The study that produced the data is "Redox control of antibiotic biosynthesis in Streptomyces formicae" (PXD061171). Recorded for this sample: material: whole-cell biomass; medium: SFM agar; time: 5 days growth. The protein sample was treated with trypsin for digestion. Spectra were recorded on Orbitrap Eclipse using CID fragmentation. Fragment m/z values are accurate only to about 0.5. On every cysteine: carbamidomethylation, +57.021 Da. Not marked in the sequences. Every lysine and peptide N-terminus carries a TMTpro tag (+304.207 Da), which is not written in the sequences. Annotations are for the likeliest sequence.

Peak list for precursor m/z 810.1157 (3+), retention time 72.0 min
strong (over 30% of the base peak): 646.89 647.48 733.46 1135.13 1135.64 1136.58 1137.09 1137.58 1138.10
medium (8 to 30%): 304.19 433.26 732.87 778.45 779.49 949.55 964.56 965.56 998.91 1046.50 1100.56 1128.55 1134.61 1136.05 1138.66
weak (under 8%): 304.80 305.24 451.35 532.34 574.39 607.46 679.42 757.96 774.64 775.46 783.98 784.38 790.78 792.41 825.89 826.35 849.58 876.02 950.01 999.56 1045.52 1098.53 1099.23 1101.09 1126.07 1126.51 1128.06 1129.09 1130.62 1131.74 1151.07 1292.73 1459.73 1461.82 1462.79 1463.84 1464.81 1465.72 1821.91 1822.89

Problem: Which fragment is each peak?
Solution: 451.35 -> y1, 607.46 -> y2, 304.19 -> y2^2+, 1134.61 -> y7, 1292.73 -> y9, 646.89 -> y9^2+, 825.89 -> y13^2+, 998.91 -> y16^2+, 433.26 -> b1, 532.34 -> b2, 679.42 -> b3, 778.45 -> b4, 849.58 -> b5, 1136.58 -> b8, 1821.91 -> b15, 732.87 -> y11^2+ or b12^2+, 964.56 -> y5 or b6, 1822.89 -> b15 isotope

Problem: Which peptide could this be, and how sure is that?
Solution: QVFVADGDSAGLELDRK (0.99)

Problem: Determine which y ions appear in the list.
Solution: y1, y2, y7, y9, y13 and y16.

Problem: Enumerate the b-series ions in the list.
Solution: b1, b2, b3, b4, b5, b8 and b15.

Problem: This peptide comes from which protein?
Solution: Glutamate synthase [NADPH] large chain (KY5_2001c, A0A291Q5M9), residues 155 to 171.